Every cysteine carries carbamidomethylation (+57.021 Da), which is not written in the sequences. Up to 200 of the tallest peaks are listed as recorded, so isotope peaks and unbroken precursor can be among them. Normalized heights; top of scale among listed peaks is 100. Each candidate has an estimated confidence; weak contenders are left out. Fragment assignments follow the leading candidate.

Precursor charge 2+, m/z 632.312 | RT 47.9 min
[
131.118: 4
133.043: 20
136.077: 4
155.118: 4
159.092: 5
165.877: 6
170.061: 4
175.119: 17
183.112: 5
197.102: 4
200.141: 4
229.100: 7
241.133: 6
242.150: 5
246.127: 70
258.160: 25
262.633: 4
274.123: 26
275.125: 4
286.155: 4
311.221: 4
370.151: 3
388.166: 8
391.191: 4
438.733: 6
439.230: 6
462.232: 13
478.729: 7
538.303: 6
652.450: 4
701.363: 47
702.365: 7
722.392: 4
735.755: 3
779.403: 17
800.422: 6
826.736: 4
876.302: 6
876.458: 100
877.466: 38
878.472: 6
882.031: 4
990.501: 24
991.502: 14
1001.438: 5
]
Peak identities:
mz,ion
175.119,y(1)
391.191,y(3)
462.232,y(4)
779.403,y(7)
876.458,y(8)
438.733,y(8)++
990.501,y(9)
274.123,b(2)
388.166,b(3)
370.151,b(3)-H2O
133.043,a(1)
246.127,a(2)
275.125,b(2) isotope
877.466,y(8) isotope
878.472,y(8) 2nd isotope
991.502,y(9) isotope
Top hit: CLNPGFIATDR, 0.99
Modified residues: only the fixed ones; Formula: C54H86N16O17S; Observed mass: 1262.609 Da

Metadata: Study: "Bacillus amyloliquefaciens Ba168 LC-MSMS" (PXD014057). Sample origin: Bacillus amyloliquefaciens. Cleavage enzyme: trypsin. The peptides were measured on Q Exactive.